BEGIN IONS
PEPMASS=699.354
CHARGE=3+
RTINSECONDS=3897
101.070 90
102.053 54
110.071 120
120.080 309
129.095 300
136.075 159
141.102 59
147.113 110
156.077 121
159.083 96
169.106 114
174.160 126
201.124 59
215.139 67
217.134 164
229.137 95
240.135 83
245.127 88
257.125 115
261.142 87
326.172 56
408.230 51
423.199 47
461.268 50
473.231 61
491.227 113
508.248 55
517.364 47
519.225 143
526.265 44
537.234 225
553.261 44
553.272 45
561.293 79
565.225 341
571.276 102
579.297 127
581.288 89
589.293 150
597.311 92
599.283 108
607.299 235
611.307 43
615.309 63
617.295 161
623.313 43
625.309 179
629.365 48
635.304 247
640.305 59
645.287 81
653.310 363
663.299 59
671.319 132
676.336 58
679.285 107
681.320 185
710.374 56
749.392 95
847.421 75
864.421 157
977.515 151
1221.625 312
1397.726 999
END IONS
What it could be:
1. AGGSAASLIM(ox)PFLDNQVNFK [0.90]
Mods: oxidation on M10 | Formula: C93H146N24O29S | Residues whose order the peaks leave open: A1-L8, I9-M10, P11-F12, N15-F19
Labelled peaks:
mz,ion
101.070,a2+
120.080,immonium F
147.113,y1+
615.309,b8+
749.392,y6+
864.421,y7+
977.515,y8+
1221.625,y10+

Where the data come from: Proteins were subjected to digestion with trypsin.